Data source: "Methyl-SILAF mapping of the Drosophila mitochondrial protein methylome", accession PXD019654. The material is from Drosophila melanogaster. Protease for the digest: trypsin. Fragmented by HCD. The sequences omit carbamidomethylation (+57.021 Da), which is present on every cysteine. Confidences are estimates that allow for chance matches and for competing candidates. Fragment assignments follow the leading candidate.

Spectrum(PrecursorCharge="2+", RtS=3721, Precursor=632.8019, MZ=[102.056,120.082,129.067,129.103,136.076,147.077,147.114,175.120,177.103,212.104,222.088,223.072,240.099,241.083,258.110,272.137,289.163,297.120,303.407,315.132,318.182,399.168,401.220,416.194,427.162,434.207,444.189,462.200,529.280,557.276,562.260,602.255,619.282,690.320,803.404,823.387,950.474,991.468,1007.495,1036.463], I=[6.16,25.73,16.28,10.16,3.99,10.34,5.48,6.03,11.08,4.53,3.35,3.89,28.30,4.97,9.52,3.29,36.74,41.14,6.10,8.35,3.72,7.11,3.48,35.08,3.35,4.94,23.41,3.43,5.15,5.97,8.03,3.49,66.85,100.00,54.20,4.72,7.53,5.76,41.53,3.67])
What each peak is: 175.120 [y1 +R], 289.163 [y2 +N], 562.260 [y5 +GTD], 619.282 [y6 +G], 690.320 [y7 +A], 803.404 [y8 +I], 950.474 [y9 +F], 1007.495 [y10 +G], 258.110 [b2 +EQ], 315.132 [b3 +G], 462.200 [b4 +F], 272.137 [y2-NH3], 602.255 [y6-NH3], 240.099 [b2-H2O], 241.083 [b2-NH3], 297.120 [b3-H2O], 444.189 [b4-H2O], 557.276 [b5-H2O], 102.056 [a1], 434.207 [a4], 129.067 [internal AG], 318.182 [internal GFI], 120.082 [imm. F]
Sequences that fit:
1. EQGFIAGGTDNR (confidence 99%)
PTMs: none; Matched intensity: 80%; Bonds covered: 8 of 11; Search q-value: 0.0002